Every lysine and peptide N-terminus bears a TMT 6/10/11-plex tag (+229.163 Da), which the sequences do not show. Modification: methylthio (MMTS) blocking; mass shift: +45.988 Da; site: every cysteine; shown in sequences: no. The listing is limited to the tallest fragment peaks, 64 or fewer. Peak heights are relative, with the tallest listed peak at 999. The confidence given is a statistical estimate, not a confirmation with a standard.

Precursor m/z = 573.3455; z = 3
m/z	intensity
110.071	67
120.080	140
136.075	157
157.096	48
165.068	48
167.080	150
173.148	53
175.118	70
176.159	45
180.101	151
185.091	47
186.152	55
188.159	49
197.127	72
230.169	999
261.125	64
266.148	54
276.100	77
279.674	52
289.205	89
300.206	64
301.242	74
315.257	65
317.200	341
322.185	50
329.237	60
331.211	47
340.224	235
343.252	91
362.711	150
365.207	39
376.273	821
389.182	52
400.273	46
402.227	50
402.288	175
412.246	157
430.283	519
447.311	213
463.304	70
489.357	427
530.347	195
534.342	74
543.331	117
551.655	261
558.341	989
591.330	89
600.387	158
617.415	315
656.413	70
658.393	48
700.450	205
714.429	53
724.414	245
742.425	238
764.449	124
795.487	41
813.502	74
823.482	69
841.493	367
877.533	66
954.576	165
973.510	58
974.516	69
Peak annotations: 376.273 [y1 +K]; 489.357 [y2 +L]; 617.415 [y3 +Q]; 764.449 [y4 +M[Oxidation]]; 877.533 [y5 +L]; 317.200 [b1 +S]; 430.283 [b2 +L]; 558.341 [b3 +Q]; 742.425 [b5 +PS]; 841.493 [b6 +V]; 954.576 [b7 +L]; 600.387 [y3-NH3]; 700.450 [y4-CH4SO]; 724.414 [b5-H2O]; 823.482 [b6-H2O]; 289.205 [a1]; 402.288 [a2]; 530.347 [a3]; 714.429 [a5]; 813.502 [a6]; 157.096 [internal-PS-CO]; 167.080 [internal-PS-H2O]; 185.091 [internal-PS]; 261.125 [internal-LM[Oxidation]]; 276.100 [internal-M[Oxidation]Q]; 389.182 [internal-LM[Oxidation]Q]; 230.169 [cleaved tag]
Possible sequences: {"SLQPSVLM[Oxidation]QLK": 0.99}
Modifications: oxidation on M8
Formula: C71[13C]8H138N16[15N]2O21S
Calculated mass: 1717.0214 Da
Measured neutral mass: 1717.015 Da
Order not fixed by the main ion series: P4-S5

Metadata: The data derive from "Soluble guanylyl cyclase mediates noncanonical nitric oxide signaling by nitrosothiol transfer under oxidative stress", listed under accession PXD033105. Organisms in this study: Mus musculus and Rattus norvegicus. The digest was prepared with trypsin. The experiment used Q Exactive HF as its mass spectrometer.